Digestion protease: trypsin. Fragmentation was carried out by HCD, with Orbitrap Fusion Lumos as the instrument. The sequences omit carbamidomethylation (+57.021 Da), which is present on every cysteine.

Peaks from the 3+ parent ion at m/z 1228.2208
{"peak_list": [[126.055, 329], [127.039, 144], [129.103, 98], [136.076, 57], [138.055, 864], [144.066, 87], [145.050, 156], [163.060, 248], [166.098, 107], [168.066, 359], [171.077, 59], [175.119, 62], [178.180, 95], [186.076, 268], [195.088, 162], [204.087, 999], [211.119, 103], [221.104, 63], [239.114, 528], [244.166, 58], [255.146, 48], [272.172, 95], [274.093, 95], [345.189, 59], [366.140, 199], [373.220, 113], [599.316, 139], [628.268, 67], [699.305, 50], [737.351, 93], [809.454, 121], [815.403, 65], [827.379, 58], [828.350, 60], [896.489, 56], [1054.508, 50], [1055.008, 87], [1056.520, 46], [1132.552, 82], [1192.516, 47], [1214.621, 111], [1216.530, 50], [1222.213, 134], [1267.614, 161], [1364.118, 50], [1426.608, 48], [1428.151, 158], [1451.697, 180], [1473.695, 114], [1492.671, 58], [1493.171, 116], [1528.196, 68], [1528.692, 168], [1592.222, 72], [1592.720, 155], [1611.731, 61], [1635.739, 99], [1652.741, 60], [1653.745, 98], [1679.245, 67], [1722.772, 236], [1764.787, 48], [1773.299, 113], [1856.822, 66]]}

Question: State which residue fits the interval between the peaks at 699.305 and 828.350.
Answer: Gap: 129.045 | Match: glutamate (E) | Residue mass: 129.043

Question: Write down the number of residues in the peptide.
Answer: 36 residues.

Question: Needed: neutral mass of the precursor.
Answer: 3681.641 Da = 3 × (m/z − 1.00728).

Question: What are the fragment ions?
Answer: {"175.119": "y1 +R", "272.172": "y2 +P", "373.220": "y3 +T", "599.316": "y5 +PE", "809.454": "y7 +PL", "896.489": "y8 +S", "1056.520": "y9 +C", "1267.614": "y11 +PN", "1451.697": "y13 +PS", "1611.731": "y14 +C", "1054.508": "y20^2", "1132.552": "y21^2 +R", "1364.118": "y25^2", "1428.151": "y27^2 +GA", "1492.671": "y28^2 +E", "1528.196": "y29^2 +A", "1592.222": "y31^2 +GA", "1635.739": "y32^2 +S", "1679.245": "y33^2 +S", "1722.772": "y34^2 +S", "1773.299": "y35^2 +T", "239.114": "b2 +HT", "628.268": "b7", "699.305": "b8 +A", "828.350": "b9 +E", "255.146": "y2-17", "1764.787": "y35-17^2", "221.104": "b2-18", "211.119": "a2", "1222.213": "parent-18^3", "1055.008": "y20^2 isotope", "1493.171": "y28^2 isotope", "1528.692": "y29^2 isotope", "1592.720": "y31^2 isotope"}

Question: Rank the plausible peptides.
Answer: HTSSSGAAEGASCSERPAGSLACPSPNCSPLPETPR
Match probability: 99%
Alternative assignments: n/a

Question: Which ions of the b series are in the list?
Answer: b2, b7, b8 and b9.

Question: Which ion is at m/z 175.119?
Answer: m/z 175.119 is y1: the last residue (R), charge 1+.

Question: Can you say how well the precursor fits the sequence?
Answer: The mass error is +5.4 ppm, as the calculated m/z is 1228.2141.

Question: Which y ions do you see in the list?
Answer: y1, y2, y3, y5, y7, y8, y9, y11, y13, y14, y20, y21, y25, y27, y28, y29, y31, y32, y33, y34 and y35.